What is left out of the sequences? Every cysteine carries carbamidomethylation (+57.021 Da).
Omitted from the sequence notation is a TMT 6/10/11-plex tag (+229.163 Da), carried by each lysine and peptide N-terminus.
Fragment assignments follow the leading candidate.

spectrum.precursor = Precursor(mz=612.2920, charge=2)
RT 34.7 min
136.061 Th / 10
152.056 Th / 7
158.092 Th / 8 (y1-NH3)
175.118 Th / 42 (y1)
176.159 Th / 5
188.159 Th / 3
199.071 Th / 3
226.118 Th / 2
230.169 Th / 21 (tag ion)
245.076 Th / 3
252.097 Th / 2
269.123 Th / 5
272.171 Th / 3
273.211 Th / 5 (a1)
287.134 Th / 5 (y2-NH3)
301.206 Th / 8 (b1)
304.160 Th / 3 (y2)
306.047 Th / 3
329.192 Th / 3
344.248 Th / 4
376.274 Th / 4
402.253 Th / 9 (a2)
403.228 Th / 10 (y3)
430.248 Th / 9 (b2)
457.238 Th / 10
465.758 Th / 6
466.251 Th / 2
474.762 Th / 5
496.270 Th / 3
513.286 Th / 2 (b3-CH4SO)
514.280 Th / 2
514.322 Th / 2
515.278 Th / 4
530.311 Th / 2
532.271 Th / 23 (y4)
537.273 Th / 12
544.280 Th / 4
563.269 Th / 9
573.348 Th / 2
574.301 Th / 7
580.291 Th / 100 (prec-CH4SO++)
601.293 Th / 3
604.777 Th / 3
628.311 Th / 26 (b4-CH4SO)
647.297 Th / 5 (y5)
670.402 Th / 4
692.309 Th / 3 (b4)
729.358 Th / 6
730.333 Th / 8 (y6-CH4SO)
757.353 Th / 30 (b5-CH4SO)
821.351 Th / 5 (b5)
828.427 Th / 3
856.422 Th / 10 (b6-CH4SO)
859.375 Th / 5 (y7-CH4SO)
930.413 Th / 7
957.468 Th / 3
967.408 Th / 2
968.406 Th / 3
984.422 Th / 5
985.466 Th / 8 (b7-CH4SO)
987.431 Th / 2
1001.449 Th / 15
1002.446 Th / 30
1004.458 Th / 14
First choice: AEM[Oxidation]DEVER
ID confidence: very high, 99%
Could also be: n/a
Chemical formula: C46[13C]4H83N12[15N]O20S; Theoretical neutral mass: 1222.5703 Da; Precursor error: -0.7 ppm; Share of listed intensity explained: 60%; Source protein: Protein diaphanous homolog 1 (DIAPH1, O60610); Residues the ladder does not order: none

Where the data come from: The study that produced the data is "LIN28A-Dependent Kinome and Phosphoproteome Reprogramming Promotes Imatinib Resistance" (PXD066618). Species: Homo sapiens. Recorded for this sample: material: cells; medium: IMDM with GlutaMAX and 10% fetal bovine serum; extract: pSer/pThr phosphopeptides (Ti4+-IMAC). Protein cleavage by trypsin. Spectra from Q Exactive Plus, fragmentation method HCD.